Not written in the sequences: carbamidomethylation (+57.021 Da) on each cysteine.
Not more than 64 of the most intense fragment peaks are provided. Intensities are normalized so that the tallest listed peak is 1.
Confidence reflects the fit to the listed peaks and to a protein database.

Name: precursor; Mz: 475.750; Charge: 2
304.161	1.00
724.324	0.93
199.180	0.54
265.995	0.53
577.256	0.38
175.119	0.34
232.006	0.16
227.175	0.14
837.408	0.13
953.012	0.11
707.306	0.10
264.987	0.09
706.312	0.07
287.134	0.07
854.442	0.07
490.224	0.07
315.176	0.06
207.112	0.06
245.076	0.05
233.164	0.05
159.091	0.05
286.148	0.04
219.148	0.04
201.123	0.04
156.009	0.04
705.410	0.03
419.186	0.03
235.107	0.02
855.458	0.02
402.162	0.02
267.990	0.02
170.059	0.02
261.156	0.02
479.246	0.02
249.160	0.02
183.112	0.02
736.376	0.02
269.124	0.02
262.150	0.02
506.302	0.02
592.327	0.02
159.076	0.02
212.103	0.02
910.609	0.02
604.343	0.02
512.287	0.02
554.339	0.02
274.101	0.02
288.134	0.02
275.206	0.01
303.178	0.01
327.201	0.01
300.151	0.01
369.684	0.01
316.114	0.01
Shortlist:
#1 LLFSADER: 0.50
#2 ILFSADER: 0.50
The sequence fits with Ile and with Leu.
Peaks accounted for (first sequence):
int(SA): 159.076
y1: 175.119
a2: 199.180
int(FS-28): 207.112
b2: 227.175
int(FS): 235.107
int(DE): 245.076
int(SAD): 274.101
y2-18: 286.148
y2-17: 287.134
y2: 304.161
int(ADE): 316.114
y3-17: 402.162
y3: 419.186
y4: 490.224
y5: 577.256
y6-18: 706.312
y6: 724.324
y7: 837.408

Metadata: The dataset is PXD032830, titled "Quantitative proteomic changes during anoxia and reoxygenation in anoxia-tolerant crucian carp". The study asks how the proteome of the anoxia-tolerant crucian carp responds to anoxia and reoxygenation. Brain, heart and liver from fish kept in normoxia, five days of anoxia, or five days of anoxia plus one day of reoxygenation (six fish per group) were analysed by label-free proteomics. Experimental condition: organism: Carassius carassius. The sample was digested using trypsin. Run on Q Exactive.